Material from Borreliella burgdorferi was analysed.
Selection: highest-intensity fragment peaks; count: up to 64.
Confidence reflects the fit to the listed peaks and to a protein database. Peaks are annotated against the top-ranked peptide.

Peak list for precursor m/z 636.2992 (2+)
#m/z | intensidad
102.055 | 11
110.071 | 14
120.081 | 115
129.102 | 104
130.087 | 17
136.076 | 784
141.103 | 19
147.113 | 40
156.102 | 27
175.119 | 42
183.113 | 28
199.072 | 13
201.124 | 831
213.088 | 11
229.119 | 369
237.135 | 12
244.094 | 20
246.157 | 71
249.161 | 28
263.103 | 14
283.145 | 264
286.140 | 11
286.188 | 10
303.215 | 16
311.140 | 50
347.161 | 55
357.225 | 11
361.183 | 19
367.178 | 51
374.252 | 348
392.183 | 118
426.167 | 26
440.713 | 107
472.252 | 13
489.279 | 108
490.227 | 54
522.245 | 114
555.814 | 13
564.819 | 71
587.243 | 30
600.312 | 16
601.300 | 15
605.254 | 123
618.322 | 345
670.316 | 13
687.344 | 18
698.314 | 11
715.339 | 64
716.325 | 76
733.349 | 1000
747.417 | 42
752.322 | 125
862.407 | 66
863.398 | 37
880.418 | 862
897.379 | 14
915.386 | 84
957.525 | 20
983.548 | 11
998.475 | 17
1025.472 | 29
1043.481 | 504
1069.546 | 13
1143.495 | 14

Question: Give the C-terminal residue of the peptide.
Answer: Lysine [K].

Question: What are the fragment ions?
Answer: y1 at 147.113, y2 at 303.215, y3 at 374.252, y4 at 489.279, y5 at 618.322, y6 at 733.349, y6++ at 367.178, y7 at 880.418, y7++ at 440.713, y8 at 1043.481, y8++ at 522.245, b2 at 229.119, b3 at 392.183, y1-H2O at 129.102, y1-NH3 at 130.087, y2-NH3 at 286.188, y3-NH3 at 357.225, y4-NH3 at 472.252, y5-H2O at 600.312, y5-NH3 at 601.300, y6-H2O at 715.339, y6-NH3 at 716.325, y7-H2O at 862.407, y7-NH3 at 863.398, y8-H2O at 1025.472, a2 at 201.124, int. FN(deam) at 263.103, int. YF-CO at 283.145, int. YF at 311.140, int. YFN(deam) at 426.167, Imm-E at 102.055, Imm-F at 120.081, Imm-Y at 136.076

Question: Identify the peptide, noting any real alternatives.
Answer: DIYFN(deam)EDARK
Conf.: confident